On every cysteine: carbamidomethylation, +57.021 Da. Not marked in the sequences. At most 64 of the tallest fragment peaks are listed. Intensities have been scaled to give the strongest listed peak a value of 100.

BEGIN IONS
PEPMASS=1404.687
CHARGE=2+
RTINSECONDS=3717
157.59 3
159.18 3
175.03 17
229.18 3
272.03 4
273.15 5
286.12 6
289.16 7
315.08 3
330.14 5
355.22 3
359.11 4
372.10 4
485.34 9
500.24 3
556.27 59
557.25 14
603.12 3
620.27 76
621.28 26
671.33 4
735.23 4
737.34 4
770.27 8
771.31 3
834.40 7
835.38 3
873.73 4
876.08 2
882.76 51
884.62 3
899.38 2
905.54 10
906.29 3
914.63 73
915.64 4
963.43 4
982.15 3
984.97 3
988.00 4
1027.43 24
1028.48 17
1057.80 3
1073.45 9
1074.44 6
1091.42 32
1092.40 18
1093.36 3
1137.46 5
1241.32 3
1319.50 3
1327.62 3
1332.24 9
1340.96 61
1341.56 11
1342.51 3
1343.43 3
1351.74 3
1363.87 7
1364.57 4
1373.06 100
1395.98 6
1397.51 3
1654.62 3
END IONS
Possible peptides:
1. VM(+15.99)GFIGGTSDRPAPISDKEVDAIM(+15.99)NR [90%]
Intensity explained: 38%
Backbone bonds with an ion: 9 of 25
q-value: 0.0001
Precursor neutral mass: 2807.359 Da
Fragment assignments:
175.03 → y1
229.18 → b2-H2O
272.03 → y2-NH3
286.12 → b3-H2O
289.16 → y2
620.27 → y5
621.28 → b6
735.23 → y6
834.40 → y7
835.38 → y7 13C
905.54 → y16-H2O(2+)
914.63 → y16(2+)
988.00 → b19(2+)
1073.45 → y9-H2O
1091.42 → y9
1092.40 → y9 13C
1137.46 → b11

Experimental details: Organism of origin: Salmonella phage SPN3US. Sample details: material: cells; medium: M9CA medium with glucose. Digestion protease: trypsin. Data were collected on Orbitrap Fusion Lumos. MS2 resolution: low (0.5 m/z tolerance).